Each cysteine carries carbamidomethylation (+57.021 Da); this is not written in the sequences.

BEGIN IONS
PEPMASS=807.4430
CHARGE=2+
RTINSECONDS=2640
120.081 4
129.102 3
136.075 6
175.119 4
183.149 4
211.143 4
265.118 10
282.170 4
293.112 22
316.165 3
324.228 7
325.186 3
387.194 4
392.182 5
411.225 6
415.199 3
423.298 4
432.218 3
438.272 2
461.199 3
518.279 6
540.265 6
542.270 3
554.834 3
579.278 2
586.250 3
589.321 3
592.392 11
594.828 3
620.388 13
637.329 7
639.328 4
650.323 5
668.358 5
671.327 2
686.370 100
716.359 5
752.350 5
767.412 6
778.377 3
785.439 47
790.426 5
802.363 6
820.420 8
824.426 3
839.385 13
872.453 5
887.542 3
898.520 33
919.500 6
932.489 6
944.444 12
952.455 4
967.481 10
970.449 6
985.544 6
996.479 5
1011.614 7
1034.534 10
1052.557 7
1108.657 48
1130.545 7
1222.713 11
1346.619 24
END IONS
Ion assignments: y4 518.279; y5 589.321; y6 686.370; y7 785.439; y8 898.520; y9 1011.614; y10 1108.657; y10^2 554.834; y11 1222.713; b2 293.112; b3 392.182; b6 716.359; y1-H2O 129.102; y6-H2O 668.358; b5-NH3 586.250; a2 265.118; internal PL-CO 183.149; internal PL 211.143; internal PLI 324.228; internal NPL 325.186; internal PALE 411.225; internal PLIV 423.298; internal NPLI 438.272; internal PALEE 540.265; imm(Y) 136.075
Best match: YEVNPLIVPALEEK [99%]
Modified residues: none
Formula: C75H120N16O23
Calculated mass: 1612.8712 Da
Precursor error: +0.1 ppm
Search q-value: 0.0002
Protein match: CTP synthase (PPAR00522_LOCUS21650, A0A7S0VQB1)
Order taken from the database: Y1-E2, L11-K14

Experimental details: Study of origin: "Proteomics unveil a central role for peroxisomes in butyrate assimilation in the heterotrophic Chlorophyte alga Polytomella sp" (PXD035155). The sample is from Polytomella sp. SAG 198.80. The sample: strain: SAG 198.80; material: cells; medium: HBP medium with butyrate (1 gC/L); time: exponential growth phase. Enzymatic digestion was performed using trypsin. Measured on Q Exactive HF.